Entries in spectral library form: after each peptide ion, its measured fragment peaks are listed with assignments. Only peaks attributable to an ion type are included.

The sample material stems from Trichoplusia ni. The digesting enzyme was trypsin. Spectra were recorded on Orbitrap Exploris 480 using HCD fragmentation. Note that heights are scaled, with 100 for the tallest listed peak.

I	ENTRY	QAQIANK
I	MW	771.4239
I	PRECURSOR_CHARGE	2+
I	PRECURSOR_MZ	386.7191
#m/e,Abund %,Annotation
129.102,100,y1-H2O
130.086,20,y1-NH3
147.113,43,y1
172.108,17,a2
182.092,30,b2-H2O
183.076,34,b2-NH3
186.087,7,internal AN
200.103,28,b2
244.129,19,y2-NH3
261.155,53,y2
310.151,33,b3-H2O
311.135,75,b3-NH3
313.188,5,internal AQI
315.167,8,y3-NH3
328.162,6,b3
332.193,87,y3
377.714,61,p-H2O++
423.235,25,b4-H2O
445.276,43,y4
494.271,21,b5-H2O
556.308,33,y5-NH3
573.335,14,y5
608.314,13,b6-H2O
609.298,11,b6-NH3
644.371,14,y6
//
Reliability: confident, 99%

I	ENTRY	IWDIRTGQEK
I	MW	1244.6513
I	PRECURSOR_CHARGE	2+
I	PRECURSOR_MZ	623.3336
#m/e,Abund %,Annotation
129.102,74,y1-H2O
130.086,30,y1-NH3
147.113,35,y1
159.092,43,W immonium
258.144,8,y2-H2O
272.175,38,a2
276.155,8,y2
300.171,19,b2
415.197,13,b3
416.237,34,y7++
473.751,7,y8++
558.278,7,y9-NH3++
566.791,65,y9++
718.384,11,y6
831.469,52,y7
928.483,10,y8-H2O
929.469,16,y8-NH3
942.516,7,a8
946.495,100,y8
970.509,15,b8
1071.556,11,a9
1099.552,17,b9
1115.552,9,y9-NH3
1132.574,54,y9
//
Reliability: confident, 99%